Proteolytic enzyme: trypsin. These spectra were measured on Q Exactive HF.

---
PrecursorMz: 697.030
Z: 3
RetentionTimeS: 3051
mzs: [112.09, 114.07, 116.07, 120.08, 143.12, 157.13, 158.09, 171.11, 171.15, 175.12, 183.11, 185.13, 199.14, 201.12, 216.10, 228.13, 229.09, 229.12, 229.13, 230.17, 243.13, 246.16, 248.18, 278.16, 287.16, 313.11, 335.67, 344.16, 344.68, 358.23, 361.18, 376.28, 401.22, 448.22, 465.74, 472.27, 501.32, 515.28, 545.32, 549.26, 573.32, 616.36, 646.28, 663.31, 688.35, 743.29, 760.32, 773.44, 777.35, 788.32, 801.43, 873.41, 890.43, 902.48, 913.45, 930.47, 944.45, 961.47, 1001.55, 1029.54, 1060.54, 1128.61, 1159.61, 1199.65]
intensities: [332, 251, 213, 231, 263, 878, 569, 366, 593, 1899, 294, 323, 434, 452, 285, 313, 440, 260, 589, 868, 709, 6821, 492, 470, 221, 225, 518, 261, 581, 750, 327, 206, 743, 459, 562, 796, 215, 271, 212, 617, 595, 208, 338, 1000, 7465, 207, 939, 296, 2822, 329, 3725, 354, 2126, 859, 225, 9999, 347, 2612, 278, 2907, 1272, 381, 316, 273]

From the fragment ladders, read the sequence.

The 3+ precursor ion, m/z 697.030, has neutral mass 2088.068 Da.

The y ladder begins at 19.018 (water plus a proton) and is read from the C-terminus:
y1 175.12: +156.10 = R
y2 246.16: +71.04 = A
y3 361.18: +115.02 = D
y4 448.22: +87.04 = S
y5 549.26: +101.04 = T
y6 663.31: +114.05 = N
y7 777.35: +114.04 = N
y8 890.43: +113.08 = L/I
y9 961.47: +71.04 = A
y10 1060.54: +99.07 = V
y11 1159.61: +99.07 = V
Step from the final y ion to the whole peptide (MH+): 929.47 = a stretch that the mass alone does not identify

b-ion ladder, read starting at the N-terminus, from a single proton (1.007):
b1 358.23: +357.22 = Q with the terminal +229.16
b2 472.27: +114.04 = N
b3 573.32: +101.05 = T
b4 688.35: +115.03 = D
b5 801.43: +113.08 = L/I
b6 930.47: +129.04 = E
b7 1029.54: +99.07 = V
b8 1128.61: +99.07 = V
b9 1199.65: +71.04 = A

The peptide comes out as [TMT6plex]-QNTDLEVVAINNTSDAR, calculated mass 2088.065 Da. The mass differences alone cannot distinguish L from I.

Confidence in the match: near certain
Labelled peaks:
imm(R-NH3) 112.09
int VA-CO 143.12
int AI-CO 157.13
y1-NH3 158.09
int VA 171.11
int VV-CO 171.15
y1 175.12
int AI 185.13
int VV 199.14
int DL-CO 201.12
y4-NH3^2 216.10
int IN 228.13
int NN 229.09
int DL 229.12
y2-NH3 229.13
intact tag 230.17
int LE 243.13
y2 246.16
y3-NH3 344.16
b1 358.23
y3 361.18
y4 448.22
b2 472.27
a3 545.32
y5 549.26
b3 573.32
y6-NH3 646.28
y6 663.31
b4 688.35
y7-NH3 760.32
a5 773.44
y7 777.35
b5 801.43
y8-NH3 873.41
y8 890.43
a6 902.48
b6-NH3 913.45
b6 930.47
y9-NH3 944.45
y9 961.47
a7 1001.55
b7 1029.54
y10 1060.54
b8 1128.61
y11 1159.61
b9 1199.65